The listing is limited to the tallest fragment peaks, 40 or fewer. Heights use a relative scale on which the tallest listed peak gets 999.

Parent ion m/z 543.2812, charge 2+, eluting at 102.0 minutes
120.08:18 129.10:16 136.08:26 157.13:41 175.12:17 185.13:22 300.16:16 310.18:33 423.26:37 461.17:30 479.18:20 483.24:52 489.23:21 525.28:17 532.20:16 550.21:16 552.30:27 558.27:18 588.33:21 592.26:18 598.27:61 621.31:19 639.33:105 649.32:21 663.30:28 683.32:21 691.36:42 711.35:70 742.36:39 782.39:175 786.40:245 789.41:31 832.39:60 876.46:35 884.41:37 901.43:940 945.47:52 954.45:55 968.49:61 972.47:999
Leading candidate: IADFSELYK (confidence 0.99)
PTMs: none
Chemical formula: C51H76N10O16
Explained intensity: 74%
Bond coverage: 7 of 8
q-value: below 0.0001
Residues whose order the peaks leave open: Y8-K9
Assigned peaks:
120.08 18 imm(F)
129.10 16 y1-H2O
136.08 26 imm(Y)
157.13 41 a2
175.12 17 ?
185.13 22 b2
300.16 16 b3
310.18 33 y2
423.26 37 y3
461.17 30 ?
479.18 20 ?
483.24 52 ?
489.23 21 ?
525.28 17 ?
532.20 16 ?
550.21 16 ?
552.30 27 y4
558.27 18 ?
588.33 21 ?
592.26 18 ?
598.27 61 ?
621.31 19 ?
639.33 105 y5
649.32 21 ?
663.30 28 b6
683.32 21 ?
691.36 42 ?
711.35 70 ?
742.36 39 ?
782.39 175 ?
786.40 245 y6
789.41 31 ?
832.39 60 ?
876.46 35 ?
884.41 37 y7-NH3
901.43 940 y7
945.47 52 ?
954.45 55 y8-H2O
968.49 61 ?
972.47 999 y8
Another precursor seems to contribute: KYEHQYQILSVALDGHGGR/4 at m/z 543.53, with y1 175.12, y5 483.24, b4 558.27, y6 598.27, y7 711.35, y8 782.39, y10 968.49

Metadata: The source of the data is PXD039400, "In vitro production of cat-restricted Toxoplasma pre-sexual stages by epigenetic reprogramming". The study's record names Homo sapiens and Toxoplasma gondii RH. The sample: strain: RH AP2XII-1 mAID / AP2XI-2 mAID; material: infected human foreskin fibroblast cells; genotype: AP2XII-1 and AP2XI-2 conditional double knockdown (auxin-inducible degron); treatment: indole-3-acetic acid (AP2 depletion); time: 48 h; medium: DMEM with 10% fetal bovine serum. Enzyme: trypsin. What were the spectra measured on? Q Exactive HF.